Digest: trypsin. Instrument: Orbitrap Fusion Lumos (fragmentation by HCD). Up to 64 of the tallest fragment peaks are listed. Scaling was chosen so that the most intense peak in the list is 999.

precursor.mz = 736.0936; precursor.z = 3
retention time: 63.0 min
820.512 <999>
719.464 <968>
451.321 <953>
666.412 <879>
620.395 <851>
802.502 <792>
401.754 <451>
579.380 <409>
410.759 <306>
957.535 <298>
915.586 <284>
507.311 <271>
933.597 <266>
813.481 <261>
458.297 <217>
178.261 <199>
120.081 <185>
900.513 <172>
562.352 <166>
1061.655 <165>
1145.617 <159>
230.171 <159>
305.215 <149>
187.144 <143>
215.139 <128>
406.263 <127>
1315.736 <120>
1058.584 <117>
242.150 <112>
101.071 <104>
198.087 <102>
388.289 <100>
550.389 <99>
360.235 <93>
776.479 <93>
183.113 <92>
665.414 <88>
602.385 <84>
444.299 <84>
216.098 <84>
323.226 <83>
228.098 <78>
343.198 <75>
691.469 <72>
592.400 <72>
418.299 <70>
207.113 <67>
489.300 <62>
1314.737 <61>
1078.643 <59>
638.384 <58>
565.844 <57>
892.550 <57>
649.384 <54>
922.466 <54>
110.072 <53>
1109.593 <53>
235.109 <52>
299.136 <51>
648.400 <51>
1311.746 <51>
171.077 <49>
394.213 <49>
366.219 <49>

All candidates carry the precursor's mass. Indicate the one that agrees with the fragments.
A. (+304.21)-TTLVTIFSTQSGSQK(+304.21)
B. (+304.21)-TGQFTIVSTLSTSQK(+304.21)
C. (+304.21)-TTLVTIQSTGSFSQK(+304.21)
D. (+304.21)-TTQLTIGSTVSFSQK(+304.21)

Candidate C. The number of matched b and y ions is 9 for A, 4 for B, 15 for C and 7 for D.

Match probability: 99%
Peak identities: 820.512 = b5, 719.464 = b4, 451.321 = y1, 666.412 = y3, 620.395 = b3, 802.502 = b5-H2O, 579.380 = y2, 957.535 = y6, 915.586 = b6-H2O, 507.311 = b2, 933.597 = b6, 813.481 = y4, 120.081 = Imm-F, 900.513 = y5, 562.352 = y2-NH3, 1061.655 = b7, 1145.617 = y8, 305.215 = intact tag, 187.144 = int TL-CO, 215.139 = int TL, 406.263 = b1, 1058.584 = y7, 242.150 = int IQ, 101.071 = Imm-Q, 198.087 = int QS-H2O, 602.385 = b3-H2O, 216.098 = int QS, 343.198 = int TIQ, 691.469 = a4, 592.400 = a3, 207.113 = int SF-CO, 489.300 = b2-H2O, 649.384 = y3-NH3, 235.109 = int SF, 648.400 = y3-H2O